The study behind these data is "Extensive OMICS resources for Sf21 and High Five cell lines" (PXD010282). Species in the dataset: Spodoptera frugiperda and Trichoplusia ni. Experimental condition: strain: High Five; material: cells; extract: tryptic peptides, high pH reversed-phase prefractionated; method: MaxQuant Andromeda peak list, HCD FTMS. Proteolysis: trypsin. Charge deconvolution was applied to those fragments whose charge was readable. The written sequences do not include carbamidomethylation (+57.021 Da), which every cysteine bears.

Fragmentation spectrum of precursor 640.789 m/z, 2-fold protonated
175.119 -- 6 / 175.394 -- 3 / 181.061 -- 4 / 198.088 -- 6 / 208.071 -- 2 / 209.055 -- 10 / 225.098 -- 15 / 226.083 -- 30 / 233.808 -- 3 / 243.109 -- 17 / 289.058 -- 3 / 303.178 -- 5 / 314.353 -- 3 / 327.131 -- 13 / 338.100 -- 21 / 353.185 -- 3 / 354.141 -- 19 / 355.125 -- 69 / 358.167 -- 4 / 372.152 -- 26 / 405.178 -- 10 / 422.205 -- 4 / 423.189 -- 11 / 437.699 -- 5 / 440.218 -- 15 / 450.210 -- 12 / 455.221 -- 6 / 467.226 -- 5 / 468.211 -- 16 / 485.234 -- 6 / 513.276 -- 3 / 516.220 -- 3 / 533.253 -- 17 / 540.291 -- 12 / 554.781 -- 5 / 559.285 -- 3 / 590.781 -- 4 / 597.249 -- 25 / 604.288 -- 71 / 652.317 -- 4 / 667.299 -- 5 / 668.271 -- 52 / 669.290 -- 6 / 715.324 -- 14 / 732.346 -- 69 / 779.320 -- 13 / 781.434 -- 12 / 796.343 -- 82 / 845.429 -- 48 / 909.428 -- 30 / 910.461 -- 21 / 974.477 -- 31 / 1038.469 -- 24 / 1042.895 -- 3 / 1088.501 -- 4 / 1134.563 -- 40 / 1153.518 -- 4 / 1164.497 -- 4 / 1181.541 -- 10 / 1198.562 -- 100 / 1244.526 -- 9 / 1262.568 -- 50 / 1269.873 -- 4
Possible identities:
1. QNELQAM[+15.9949]M[+15.9949]QR	99%
Modified residues: oxidation on M7 and oxidation on M8
Elemental formula: C49H85N17O19S2
Calculated mass: 1279.5649 Da
Intensity explained: 57%
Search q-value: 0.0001
Stretches of unproven order: Q1-N2, Q5-A6
Peak identities: 175.119 -> y1, 303.178 -> y2, 450.210 -> y3, 597.249 -> y4, 796.343 -> y6, 909.428 -> y7, 455.221 -> y7²⁺, 1038.469 -> y8, 243.109 -> b2, 372.152 -> b3, 485.234 -> b4, 533.253 -> y4-CH4SO, 604.288 -> y5-CH4SO, 732.346 -> y6-CH4SO, 779.320 -> y6-NH3, 845.429 -> y7-CH4SO, 974.477 -> y8-CH4SO, 225.098 -> b2-H2O, 226.083 -> b2-NH3, 354.141 -> b3-H2O, 355.125 -> b3-NH3, 467.226 -> b4-H2O, 468.211 -> b4-NH3, 667.299 -> b6-NH3